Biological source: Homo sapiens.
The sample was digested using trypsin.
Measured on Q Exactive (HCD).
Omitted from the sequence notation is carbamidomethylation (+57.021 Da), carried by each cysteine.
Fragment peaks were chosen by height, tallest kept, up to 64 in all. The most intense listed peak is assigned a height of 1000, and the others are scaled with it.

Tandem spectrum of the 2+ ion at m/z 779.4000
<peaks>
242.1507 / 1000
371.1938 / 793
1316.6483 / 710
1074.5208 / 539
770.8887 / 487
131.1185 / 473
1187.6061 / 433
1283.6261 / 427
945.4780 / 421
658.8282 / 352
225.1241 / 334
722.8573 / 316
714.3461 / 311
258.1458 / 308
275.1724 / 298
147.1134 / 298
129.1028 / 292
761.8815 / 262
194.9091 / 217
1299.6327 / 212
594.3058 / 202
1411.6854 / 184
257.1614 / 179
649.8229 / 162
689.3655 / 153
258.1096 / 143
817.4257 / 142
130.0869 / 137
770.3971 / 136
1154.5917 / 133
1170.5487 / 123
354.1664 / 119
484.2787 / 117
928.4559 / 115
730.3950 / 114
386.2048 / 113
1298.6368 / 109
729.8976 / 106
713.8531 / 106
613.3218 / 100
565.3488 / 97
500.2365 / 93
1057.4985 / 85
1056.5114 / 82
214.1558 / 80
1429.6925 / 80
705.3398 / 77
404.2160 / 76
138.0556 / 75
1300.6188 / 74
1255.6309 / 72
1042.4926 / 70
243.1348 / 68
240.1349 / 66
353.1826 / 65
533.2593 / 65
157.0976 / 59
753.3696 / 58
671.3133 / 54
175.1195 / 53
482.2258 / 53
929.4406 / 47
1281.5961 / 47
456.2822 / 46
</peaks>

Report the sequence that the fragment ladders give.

The neutral mass of the precursor (m/z 779.4000, 2+) is 1556.785 Da.

The y series goes from the C-terminus, and its starting value is water plus a proton (19.018):
y1 147.1134: +128.0956 = K
y2 275.1724: +128.0590 = Q
y3 404.2160: +129.0436 = E
y4 533.2593: +129.0433 = E
y5 689.3655: +156.1062 = R
y6 817.4257: +128.0602 = Q
y7 945.4780: +128.0523 = Q
y8 1074.5208: +129.0428 = E
y9 1187.6061: +113.0853 = L/I
y10 1316.6483: +129.0422 = E
MH+ - last y ion: 241.14 = possibly L/I + Q

From a start of one proton (1.007), the b ions read from the N-terminal end:
b2 242.1507: +241.1434 = possibly L/I + Q
b3 371.1938: +129.0431 = E
b4 484.2787: +113.0849 = L/I
b5 613.3218: +129.0431 = E
b? 1154.5917: +541.2699 = a stretch of undetermined residues
b? 1283.6261: +129.0344 = E
b? 1411.6854: +128.0593 = Q
MH+ minus water minus the last b ion: 128.10 = K

These steps get as far as [241.1434]ELEQQREEQK, leaving the gaps open. Any L could be I.

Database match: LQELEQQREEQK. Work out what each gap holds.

241.1434 = LQ (calculated 241.143)
Peptide mass: 1556.779 Da (calculated).

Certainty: 99%
Fragment annotation: y1-H2O at 129.1028, y1-NH3 at 130.0869, y1 at 147.1134, a2 at 214.1558, b2-NH3 at 225.1241, b2 at 242.1507, int(EL) at 243.1348, y2-H2O at 257.1614, int(QE) at 258.1096, y2-NH3 at 258.1458, y2 at 275.1724, b3-H2O at 353.1826, b3-NH3 at 354.1664, b3 at 371.1938, y3-H2O at 386.2048, y3 at 404.2160, a4 at 456.2822, b4 at 484.2787, int(QELE) at 500.2365, y4 at 533.2593, y9^2 at 594.3058, b5 at 613.3218, y10-H2O^2 at 649.8229, y10^2 at 658.8282, y5 at 689.3655, y11-H2O^2 at 713.8531, y11-NH3^2 at 714.3461, y11^2 at 722.8573, precursor-H2O^2 at 770.3971, precursor-NH3^2 at 770.8887, y6 at 817.4257, y7-NH3 at 928.4559, y7 at 945.4780, y8-H2O at 1056.5114, y8-NH3 at 1057.4985, y8 at 1074.5208, b9 at 1154.5917, y9 at 1187.6061, a10 at 1255.6309, b10 at 1283.6261, y10-H2O at 1298.6368, y10-NH3 at 1299.6327, y10 at 1316.6483, b11 at 1411.6854